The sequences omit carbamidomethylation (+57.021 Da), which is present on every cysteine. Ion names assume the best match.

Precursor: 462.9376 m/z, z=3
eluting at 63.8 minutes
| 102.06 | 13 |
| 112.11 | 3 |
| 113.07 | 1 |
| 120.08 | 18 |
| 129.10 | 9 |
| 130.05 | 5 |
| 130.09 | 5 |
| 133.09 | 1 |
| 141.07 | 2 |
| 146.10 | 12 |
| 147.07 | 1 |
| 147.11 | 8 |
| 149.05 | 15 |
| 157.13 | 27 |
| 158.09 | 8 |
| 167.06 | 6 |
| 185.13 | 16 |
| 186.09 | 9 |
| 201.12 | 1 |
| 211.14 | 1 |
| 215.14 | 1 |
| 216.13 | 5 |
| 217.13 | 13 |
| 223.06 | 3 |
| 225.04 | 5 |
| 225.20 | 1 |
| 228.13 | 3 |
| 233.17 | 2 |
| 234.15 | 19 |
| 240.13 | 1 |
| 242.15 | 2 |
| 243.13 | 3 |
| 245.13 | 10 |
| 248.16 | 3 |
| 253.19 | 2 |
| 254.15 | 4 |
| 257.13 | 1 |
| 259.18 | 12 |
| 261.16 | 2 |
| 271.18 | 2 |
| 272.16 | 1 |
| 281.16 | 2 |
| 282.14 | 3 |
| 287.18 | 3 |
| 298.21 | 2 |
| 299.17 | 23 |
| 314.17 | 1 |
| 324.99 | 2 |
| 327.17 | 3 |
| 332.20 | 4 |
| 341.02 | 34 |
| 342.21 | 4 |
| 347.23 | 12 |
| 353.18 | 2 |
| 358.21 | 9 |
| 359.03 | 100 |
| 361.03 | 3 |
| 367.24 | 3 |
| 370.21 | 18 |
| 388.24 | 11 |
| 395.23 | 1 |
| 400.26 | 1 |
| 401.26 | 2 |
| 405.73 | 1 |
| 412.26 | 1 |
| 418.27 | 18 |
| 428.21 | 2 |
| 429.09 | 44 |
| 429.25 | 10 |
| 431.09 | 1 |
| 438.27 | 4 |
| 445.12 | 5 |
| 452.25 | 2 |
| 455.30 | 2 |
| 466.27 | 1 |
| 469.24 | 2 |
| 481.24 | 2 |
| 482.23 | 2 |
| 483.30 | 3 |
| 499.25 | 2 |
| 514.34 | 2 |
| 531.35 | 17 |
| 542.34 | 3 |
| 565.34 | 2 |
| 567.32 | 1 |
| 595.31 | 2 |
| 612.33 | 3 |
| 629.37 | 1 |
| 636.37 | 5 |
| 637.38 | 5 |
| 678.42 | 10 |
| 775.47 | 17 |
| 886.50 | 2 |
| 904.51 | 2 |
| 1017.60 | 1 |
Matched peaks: y1 +K (147.11); y2 +S (234.15); y3 +L (347.23); y4 +A (418.27); y5 +L (531.35); y6 +F (678.42); y7 +P (775.47); y7^2+ (388.24); y8 +E (904.51); y9 +L (1017.60); b2 +AL (185.13); b3 +N (299.17); b4 +A (370.21); b5 +L (483.30); b6 +E (612.33); y1-H2O (129.10); y1-NH3 (130.09); y2-H2O (216.13); y4-H2O (400.26); y4-NH3^2+ (201.12); y8-H2O (886.50); b3-H2O (281.16); b3-NH3 (282.14); b4-NH3 (353.18); b5-NH3 (466.27); b6-NH3 (595.31); a2 (157.13); a3 (271.18); a4 (342.21); a5 (455.30); internal-ALS-H2O (254.15); internal-ALS (272.16); internal-LAL (298.21); internal-ALE (314.17); internal-FLA (332.20); internal-PFL (358.21); internal-LNAL (412.26); internal-NALE (428.21); internal-PFLA (429.25); internal-PFLALS (629.37); Imm-E (102.06); Imm-F (120.08)
Top candidate: ALNALEPFLALSK
How sure: 99%
Lower-ranked matches: -
PTMs: none | Formula: C65H107N15O18 | Calculated monoisotopic mass: 1385.7919 Da | Precursor mass error: -0.6 ppm | Cleavages seen: 11 of 12 | Species: Gibberella zeae | Precursor neutral mass: 1385.791 Da | Order taken from the database: A1-L2

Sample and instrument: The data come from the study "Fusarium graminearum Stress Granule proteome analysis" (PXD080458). The sample is from Fusarium graminearum. Experimental condition: extract: stress granule-enriched fraction. Protease: trypsin. Instrument of acquisition: Q Exactive.